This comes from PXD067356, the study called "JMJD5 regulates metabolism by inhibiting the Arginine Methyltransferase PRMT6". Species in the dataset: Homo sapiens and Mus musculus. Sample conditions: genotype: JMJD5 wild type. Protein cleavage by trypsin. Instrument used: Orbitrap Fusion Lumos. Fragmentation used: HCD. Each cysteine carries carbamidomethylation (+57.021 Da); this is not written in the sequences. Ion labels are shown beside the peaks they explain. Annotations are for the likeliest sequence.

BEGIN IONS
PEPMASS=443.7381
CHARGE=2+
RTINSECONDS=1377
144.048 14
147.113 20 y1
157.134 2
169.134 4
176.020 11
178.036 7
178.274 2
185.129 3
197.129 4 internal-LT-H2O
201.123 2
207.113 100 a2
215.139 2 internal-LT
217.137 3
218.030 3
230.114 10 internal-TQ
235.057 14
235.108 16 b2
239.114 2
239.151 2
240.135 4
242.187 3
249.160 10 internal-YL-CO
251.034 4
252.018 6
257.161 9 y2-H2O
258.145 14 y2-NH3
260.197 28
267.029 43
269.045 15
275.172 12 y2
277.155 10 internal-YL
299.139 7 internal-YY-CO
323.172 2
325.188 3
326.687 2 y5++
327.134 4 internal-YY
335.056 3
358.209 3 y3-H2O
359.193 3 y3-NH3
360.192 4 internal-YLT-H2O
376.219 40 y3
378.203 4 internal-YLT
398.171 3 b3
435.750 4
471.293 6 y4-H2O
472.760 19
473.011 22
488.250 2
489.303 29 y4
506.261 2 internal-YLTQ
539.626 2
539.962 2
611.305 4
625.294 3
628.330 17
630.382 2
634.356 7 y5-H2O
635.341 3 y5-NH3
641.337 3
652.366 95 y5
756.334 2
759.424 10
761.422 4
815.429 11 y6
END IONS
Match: AYYLTQK
Confidence: 99%
Other possibilities: none close
PTMs: none
Elemental formula: C42H63N9O12
Intensity explained: 61%
Cleavages seen: 6 of 6
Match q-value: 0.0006